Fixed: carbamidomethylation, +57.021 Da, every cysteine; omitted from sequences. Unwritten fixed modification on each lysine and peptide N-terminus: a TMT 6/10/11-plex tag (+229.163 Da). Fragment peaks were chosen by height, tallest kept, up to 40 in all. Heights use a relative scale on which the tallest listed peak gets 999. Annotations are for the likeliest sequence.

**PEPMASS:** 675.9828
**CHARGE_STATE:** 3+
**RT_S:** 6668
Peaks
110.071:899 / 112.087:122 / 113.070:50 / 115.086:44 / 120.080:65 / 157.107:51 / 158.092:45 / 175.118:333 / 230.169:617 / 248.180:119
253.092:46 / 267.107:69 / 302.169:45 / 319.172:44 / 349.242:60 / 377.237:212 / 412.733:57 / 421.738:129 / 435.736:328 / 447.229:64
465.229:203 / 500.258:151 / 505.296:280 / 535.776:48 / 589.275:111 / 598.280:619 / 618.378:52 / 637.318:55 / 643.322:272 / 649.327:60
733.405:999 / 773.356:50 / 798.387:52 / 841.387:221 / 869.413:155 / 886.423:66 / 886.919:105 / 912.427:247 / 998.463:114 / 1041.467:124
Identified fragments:
- y1, 175.118
- y3, 319.172
- y4, 447.229
- y5^2, 302.169
- b1, 377.237
- b2, 505.296
- b3, 618.378
- b4, 733.405
- b5^2, 435.736
- b6^2, 500.258
- b7^2, 535.776
- y1-H2O, 157.107
- y1-NH3, 158.092
- y9-H3PO4^2, 465.229
- y11-H3PO4^2, 598.280
- a1, 349.242
- precursor-H3PO4^3, 643.322
- int. DH, 253.092
- int. HE, 267.107
- imm. H, 110.071
- imm. R-NH3, 112.087
- imm. F, 120.080
- intact tag, 230.169
Matches:
1. FQLDHEAGES[Phospho]RQGSR: 98%
PTMs: phosphorylation on S10; Theoretical neutral mass: 2024.9268 Da; Precursor error: -0.1 ppm; Share of listed intensity explained: 76%; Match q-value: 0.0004; Source protein: Uncharacterized protein (CHLRE_12g517050v5, A8J6A9); Location: 82-96; Taxon: Chlamydomonas reinhardtii; Stretches of unproven order: G8-S10, G13-S14

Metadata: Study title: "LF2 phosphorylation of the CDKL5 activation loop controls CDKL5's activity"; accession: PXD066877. Organism(s): Chlamydomonas reinhardtii. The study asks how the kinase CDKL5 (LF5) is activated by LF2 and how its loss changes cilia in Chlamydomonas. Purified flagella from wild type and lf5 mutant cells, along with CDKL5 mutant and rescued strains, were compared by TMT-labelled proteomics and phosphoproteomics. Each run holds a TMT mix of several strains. Proteins were digested with trypsin. Precursors were fragmented using HCD.